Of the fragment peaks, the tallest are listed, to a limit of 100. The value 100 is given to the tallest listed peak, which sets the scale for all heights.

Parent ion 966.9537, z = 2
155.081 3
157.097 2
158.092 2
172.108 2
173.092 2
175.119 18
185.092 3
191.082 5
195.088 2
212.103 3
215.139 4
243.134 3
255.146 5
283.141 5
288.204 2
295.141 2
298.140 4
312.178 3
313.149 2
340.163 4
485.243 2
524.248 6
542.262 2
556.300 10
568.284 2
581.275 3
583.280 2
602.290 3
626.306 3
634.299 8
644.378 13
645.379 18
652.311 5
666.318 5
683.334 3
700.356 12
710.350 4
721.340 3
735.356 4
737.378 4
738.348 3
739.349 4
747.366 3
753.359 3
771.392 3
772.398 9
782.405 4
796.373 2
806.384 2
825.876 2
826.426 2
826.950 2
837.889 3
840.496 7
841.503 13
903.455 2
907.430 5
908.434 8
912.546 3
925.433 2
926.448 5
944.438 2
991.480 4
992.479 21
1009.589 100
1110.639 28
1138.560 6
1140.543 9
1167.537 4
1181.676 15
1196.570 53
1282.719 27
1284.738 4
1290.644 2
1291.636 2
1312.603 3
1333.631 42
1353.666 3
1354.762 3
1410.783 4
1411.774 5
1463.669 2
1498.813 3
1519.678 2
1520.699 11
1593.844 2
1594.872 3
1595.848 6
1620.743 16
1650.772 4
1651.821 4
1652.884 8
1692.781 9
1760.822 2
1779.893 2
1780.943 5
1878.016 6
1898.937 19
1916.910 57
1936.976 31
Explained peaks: y1 at 175.119 | y2 at 312.178 | y4 at 556.300 | y6 at 700.356 | y7 at 771.392 | y9 at 991.480 | y10 at 1138.560 | b2 at 243.134 | b7 at 738.348 | y1-NH3 at 158.092 | y5-NH3 at 626.306 | y6-NH3 at 683.334 | b6-H2O at 583.280 | a2 at 215.139 | a7 at 710.350
Top hit: ELATGEHGFGYAGSPFHR, probability 90%
Chemical formula: C87H121N25O26; Theoretical neutral mass: 1931.8915 Da; Matched intensity: 10%; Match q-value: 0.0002; Neutral mass: 1931.893 Da; Order not fixed by the main ion series: E1-L2, A3-H7, G10-Y11, G13-S14, P15-F16

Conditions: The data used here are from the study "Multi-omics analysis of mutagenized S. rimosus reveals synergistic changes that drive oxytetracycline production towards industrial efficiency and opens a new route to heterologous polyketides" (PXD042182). Sample species: Streptomyces rimosus subsp. rimosus. The sample: material: cells. The digesting enzyme was trypsin. Spectra were acquired on Q Exactive HF. The software merged each recognised isotope cluster into one peak at charge 1.